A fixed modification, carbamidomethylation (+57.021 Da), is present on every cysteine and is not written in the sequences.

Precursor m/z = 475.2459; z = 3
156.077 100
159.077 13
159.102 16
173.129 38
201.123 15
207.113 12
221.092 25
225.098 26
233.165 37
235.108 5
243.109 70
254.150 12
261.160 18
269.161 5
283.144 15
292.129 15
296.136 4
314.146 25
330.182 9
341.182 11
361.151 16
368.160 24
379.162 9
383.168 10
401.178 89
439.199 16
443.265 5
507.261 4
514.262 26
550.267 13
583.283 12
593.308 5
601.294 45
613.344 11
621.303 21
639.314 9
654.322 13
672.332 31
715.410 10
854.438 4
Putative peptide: IFYGASIASLSASH, 99%
PTMs: none
Chemical formula: C65H98N16O20
Calculated mass: 1422.7143 Da
Mass error: +1.1 ppm
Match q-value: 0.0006
Precursor neutral mass: 1422.716 Da
Labelled peaks:
156.077 100 y(1)
159.077 13 int. AS
159.102 16 ?
173.129 38 int. SI-CO
201.123 15 int. SI
207.113 12 ?
221.092 25 int. YG
225.098 26 y(2)-H2O
233.165 37 a(2)
235.108 5 ?
243.109 70 y(2)
254.150 12 ?
261.160 18 b(2)
269.161 5 ?
283.144 15 ?
292.129 15 int. YGA
296.136 4 y(3)-H2O
314.146 25 y(3)
330.182 9 ?
341.182 11 ?
361.151 16 ?
368.160 24 int. FYG
379.162 9 int. YGAS
383.168 10 y(4)-H2O
401.178 89 y(4)
439.199 16 int. FYGA
443.265 5 ?
507.261 4 ?
514.262 26 y(5)
550.267 13 ?
583.283 12 y(6)-H2O
593.308 5 ?
601.294 45 y(6)
613.344 11 ?
621.303 21 b(6)-H2O
639.314 9 b(6)
654.322 13 y(7)-H2O
672.332 31 y(7)
715.410 10 ?
854.438 4 y(9)-H2O

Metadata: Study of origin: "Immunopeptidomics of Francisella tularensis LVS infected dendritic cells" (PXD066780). These peptides were analyzed without prior protease digestion. The instrument in this experiment was Q Exactive.